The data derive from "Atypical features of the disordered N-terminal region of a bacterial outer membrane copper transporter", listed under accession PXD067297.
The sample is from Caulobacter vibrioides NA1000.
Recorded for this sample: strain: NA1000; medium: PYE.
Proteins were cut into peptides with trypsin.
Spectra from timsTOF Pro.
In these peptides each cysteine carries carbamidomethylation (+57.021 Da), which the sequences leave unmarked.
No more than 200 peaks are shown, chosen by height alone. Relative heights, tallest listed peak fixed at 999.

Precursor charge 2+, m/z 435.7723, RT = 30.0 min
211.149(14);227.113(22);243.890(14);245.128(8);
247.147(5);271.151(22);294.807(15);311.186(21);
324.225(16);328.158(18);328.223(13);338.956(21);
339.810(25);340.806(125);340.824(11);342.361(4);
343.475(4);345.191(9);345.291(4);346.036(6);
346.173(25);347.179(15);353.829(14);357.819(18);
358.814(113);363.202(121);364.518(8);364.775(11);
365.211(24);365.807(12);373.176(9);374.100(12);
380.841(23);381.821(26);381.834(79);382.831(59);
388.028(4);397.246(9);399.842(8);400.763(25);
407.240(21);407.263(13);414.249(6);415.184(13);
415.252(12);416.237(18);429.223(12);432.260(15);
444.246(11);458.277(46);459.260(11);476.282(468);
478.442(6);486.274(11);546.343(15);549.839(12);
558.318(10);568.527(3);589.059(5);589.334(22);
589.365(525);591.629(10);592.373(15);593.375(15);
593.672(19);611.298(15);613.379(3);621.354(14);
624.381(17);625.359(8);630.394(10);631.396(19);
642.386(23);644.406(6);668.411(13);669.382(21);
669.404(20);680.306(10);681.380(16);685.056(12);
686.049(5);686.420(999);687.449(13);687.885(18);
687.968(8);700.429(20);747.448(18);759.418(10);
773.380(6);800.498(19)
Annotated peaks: 363.202 y3, 476.282 y4, 589.365 y5, 686.420 y6, 245.128 y2-NH3, 345.191 y3-H2O, 346.173 y3-NH3, 458.277 y4-H2O, 459.260 y4-NH3, 668.411 y6-H2O, 669.382 y6-NH3, 328.223 internal LIT, 415.252 internal LITS
Suggested sequence: ALPLITSR
Chance of being right: 0.98
Close rivals: -
Matched intensity: 63%
Observed mass: 869.530 Da